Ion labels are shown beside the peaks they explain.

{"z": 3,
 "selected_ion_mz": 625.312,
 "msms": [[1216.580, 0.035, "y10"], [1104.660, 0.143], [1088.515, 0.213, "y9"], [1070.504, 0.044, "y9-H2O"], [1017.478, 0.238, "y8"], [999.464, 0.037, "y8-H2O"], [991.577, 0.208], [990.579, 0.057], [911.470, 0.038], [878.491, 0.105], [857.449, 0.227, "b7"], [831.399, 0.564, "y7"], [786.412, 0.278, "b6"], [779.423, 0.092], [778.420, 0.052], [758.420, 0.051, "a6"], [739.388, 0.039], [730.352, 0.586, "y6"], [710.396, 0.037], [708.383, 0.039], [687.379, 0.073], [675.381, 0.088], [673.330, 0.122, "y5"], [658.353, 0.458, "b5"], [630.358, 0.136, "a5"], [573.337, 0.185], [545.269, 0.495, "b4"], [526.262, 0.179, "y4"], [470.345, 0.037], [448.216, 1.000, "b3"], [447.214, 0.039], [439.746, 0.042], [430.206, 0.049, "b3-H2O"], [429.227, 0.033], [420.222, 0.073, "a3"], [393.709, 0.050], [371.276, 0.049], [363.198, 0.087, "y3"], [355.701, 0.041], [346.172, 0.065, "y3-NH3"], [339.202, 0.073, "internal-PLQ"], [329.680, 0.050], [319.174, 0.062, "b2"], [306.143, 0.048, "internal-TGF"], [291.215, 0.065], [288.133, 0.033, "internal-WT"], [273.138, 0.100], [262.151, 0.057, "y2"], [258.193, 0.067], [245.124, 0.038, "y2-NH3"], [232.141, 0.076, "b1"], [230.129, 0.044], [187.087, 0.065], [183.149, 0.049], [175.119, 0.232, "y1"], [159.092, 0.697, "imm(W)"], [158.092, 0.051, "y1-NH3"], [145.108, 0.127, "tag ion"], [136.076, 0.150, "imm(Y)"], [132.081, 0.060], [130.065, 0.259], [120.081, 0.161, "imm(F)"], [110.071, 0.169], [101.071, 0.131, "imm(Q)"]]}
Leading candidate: [+144.1021]-SSEPLQAWTGFYTSR 99%
Elemental formula: C82[13C]3H124N21[15N]O26
Monoisotopic mass: 1872.9128 Da
Explained intensity: 74%
Cleavages seen: 14 of 14
Source protein: Epididymis-specific alpha-mannosidase (Man2b2, O54782)
Position in protein: 351-365
Residues the ladder does not order: none

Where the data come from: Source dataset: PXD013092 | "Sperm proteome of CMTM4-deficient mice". Organism(s): Mus musculus. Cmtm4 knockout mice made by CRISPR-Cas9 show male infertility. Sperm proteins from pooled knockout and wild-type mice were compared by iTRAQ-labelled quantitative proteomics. The sample: material: sperm; itraq mix: Cmtm4 knockout and wild type. Digested with trypsin. Data were collected on Q Exactive.